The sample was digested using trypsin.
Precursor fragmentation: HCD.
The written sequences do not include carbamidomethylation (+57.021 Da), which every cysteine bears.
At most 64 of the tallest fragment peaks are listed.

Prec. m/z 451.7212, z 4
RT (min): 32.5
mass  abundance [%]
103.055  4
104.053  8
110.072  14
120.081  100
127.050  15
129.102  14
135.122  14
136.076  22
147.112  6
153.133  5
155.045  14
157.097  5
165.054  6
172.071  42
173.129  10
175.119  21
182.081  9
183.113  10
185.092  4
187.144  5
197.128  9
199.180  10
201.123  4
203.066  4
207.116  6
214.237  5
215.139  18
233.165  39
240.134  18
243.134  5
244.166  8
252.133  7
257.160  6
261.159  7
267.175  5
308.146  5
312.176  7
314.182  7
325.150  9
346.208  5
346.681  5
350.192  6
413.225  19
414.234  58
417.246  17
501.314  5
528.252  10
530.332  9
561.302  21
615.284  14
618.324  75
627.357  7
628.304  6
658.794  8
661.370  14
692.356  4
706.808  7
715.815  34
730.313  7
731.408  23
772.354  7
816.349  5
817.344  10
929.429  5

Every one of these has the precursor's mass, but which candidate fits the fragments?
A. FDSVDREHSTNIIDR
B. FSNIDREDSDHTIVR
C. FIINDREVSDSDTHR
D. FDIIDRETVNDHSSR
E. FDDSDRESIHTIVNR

Chosen: C (FIINDREVSDSDTHR). How many b and y ions match? 2 for A, 1 for B, 13 for C, 1 for D and 2 for E.

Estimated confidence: 0.99
Ions assigned:
mz,ion
110.072,immonium H
120.081,immonium F
175.119,y1
207.116,y3^2
233.165,a2
261.159,b2
308.146,y5^2
312.176,y2
413.225,y3
528.252,y4
615.284,y5
658.794,y11^2
706.808,y12-18^2
715.815,y12^2
730.313,y6
772.354,y13^2
817.344,y7
Probably co-isolated: EIMIAAQK (2+), giving y1 147.112, b2 243.134, y3 346.208, y4 417.246, y5 530.332, y6 661.370